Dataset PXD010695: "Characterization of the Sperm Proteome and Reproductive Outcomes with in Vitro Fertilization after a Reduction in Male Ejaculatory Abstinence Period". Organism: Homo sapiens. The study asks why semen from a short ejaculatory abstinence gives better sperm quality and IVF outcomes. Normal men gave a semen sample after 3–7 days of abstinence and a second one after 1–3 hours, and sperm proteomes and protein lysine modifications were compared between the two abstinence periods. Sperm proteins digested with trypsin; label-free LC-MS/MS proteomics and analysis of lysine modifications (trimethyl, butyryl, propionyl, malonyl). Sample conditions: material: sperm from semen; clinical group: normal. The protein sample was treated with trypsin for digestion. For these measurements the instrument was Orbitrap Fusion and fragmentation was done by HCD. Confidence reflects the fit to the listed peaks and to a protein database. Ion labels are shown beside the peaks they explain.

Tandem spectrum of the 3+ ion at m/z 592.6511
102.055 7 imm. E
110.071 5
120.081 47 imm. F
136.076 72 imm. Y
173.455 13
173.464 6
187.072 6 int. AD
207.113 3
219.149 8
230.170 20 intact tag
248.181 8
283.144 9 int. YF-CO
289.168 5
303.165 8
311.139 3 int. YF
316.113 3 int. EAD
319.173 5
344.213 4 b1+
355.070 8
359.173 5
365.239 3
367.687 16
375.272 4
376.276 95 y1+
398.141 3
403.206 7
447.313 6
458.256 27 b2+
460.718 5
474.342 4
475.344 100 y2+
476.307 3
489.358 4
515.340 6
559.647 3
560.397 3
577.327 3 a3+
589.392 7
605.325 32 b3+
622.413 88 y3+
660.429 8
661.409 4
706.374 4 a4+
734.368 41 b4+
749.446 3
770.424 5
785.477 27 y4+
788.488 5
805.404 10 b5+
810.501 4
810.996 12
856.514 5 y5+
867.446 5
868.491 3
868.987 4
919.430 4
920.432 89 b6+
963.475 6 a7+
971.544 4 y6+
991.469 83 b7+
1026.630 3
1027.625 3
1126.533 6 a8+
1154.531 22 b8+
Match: [TMT6plex]-NNFEADAYFVK[TMT6plex]
Confidence: near certain, 99%
Formula: C77[13C]8H124N16[15N]2O23
Monoisotopic mass: 1774.9296 Da
Mass error: +1.1 ppm
Matched intensity: 79%
Bond coverage: 10 of 10
From protein: T-cell immunomodulatory protein (ITFG1, Q8TB96)
Species: Homo sapiens
Observed mass: 1774.931 Da
Residues the ladder does not order: none